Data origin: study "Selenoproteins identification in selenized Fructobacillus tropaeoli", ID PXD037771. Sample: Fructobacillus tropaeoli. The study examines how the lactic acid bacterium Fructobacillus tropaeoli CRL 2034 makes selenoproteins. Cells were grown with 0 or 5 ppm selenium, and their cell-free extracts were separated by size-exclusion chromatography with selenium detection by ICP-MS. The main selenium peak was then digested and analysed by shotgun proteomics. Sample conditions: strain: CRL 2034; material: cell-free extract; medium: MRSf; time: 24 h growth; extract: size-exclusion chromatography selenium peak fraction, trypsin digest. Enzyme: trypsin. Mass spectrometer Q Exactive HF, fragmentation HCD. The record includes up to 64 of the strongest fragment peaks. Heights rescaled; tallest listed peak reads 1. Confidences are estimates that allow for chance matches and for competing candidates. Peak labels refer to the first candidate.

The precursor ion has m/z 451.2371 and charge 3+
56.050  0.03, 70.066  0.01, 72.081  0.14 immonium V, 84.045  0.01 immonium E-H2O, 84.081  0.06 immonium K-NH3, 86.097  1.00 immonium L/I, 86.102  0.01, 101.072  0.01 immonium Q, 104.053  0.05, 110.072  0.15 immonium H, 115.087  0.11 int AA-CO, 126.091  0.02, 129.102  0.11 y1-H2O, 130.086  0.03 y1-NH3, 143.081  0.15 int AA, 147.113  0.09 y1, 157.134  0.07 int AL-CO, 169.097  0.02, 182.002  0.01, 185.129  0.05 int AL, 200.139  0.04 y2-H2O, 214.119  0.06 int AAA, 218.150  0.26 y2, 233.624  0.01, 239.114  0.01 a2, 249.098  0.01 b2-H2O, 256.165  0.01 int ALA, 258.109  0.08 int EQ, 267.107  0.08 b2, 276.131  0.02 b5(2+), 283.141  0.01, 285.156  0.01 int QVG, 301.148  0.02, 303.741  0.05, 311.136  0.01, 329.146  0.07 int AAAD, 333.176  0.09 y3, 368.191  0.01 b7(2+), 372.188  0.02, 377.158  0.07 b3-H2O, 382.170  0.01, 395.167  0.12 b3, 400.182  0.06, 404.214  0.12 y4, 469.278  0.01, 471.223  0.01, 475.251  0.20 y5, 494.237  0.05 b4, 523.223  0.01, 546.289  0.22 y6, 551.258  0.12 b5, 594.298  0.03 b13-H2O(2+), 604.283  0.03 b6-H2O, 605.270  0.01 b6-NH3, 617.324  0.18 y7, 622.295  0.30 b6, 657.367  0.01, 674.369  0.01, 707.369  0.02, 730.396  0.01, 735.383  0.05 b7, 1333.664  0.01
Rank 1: HEQVGALAAAADAK
Confidence: 0.99
Other candidates: none close
Mass error: +0.2 ppm | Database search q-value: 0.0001